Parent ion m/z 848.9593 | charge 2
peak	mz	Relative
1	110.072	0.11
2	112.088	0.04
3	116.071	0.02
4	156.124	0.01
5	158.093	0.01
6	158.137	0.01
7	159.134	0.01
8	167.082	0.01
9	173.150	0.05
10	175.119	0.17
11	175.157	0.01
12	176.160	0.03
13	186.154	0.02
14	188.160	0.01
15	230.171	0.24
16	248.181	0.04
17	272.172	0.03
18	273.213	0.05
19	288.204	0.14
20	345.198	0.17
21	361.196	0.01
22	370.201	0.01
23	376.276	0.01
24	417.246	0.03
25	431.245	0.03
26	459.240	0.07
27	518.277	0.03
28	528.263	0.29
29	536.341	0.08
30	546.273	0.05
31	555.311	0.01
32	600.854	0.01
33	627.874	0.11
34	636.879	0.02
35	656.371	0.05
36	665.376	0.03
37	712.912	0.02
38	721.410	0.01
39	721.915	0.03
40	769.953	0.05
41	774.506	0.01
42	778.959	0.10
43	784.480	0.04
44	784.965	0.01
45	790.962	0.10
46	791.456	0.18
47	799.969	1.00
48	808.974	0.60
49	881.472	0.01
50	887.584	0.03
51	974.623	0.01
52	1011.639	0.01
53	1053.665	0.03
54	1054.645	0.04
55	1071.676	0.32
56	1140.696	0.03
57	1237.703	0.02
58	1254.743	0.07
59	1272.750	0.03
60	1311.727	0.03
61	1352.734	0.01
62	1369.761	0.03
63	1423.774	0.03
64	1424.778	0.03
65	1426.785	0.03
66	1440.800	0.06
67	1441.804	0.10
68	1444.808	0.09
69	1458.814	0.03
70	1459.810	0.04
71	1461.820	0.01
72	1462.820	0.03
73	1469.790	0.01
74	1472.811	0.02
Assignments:
| m/z | ion |
|---|---|
| 175.12 | y1 +R |
| 288.20 | y2 +I |
| 417.25 | y3 +E |
| 774.51 | y4 +K[TMT6plex] |
| 887.58 | y5 +L |
| 974.62 | y6 +S |
| 1071.68 | y7 +P |
| 536.34 | y7(2+) |
| 345.20 | b1 +[TMT6plex]-D |
| 459.24 | b2 +N |
| 158.09 | y1-NH3 |
| 1053.67 | y7-H2O |
| 1054.65 | y7-NH3 |
| 1140.70 | y8-H3PO4 |
| 1254.74 | y9-H3PO4 |
| 627.87 | y9-H3PO4(2+) |
| 528.26 | b3-H3PO4 |
| 1311.73 | b8-H3PO4 |
| 656.37 | b8-H3PO4(2+) |
| 712.91 | b9-H3PO4(2+) |
| 431.25 | a2 |
| 799.97 | parent-H3PO4(2+) |
| 784.48 | internal PSLK[TMT6plex]E |
| 112.09 | immonium R-NH3 |
| 230.17 | intact tag |
Hits: {"[TMT6plex]-DNS[Phospho]PSLK[TMT6plex]EIR": "99%"}
Mods: a TMT 6/10/11-plex tag on the N-terminus, phosphorylation on S3 and a TMT 6/10/11-plex tag on K7; Error: +4.6 ppm; Bonds covered: 9 of 9; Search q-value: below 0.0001; Source protein: C-Maf-inducing protein (Cmip, Q9D486); Measured neutral mass: 1695.904 Da; Order not fixed by the main ion series: none

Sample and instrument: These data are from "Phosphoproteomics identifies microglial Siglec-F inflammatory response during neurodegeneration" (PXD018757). Species: Mus musculus. Experimental condition: method: TMT labelled, phosphopeptide enrichment, LC-MS/MS. Proteins were proteolysed with trypsin. The experiment used HCD for fragmentation.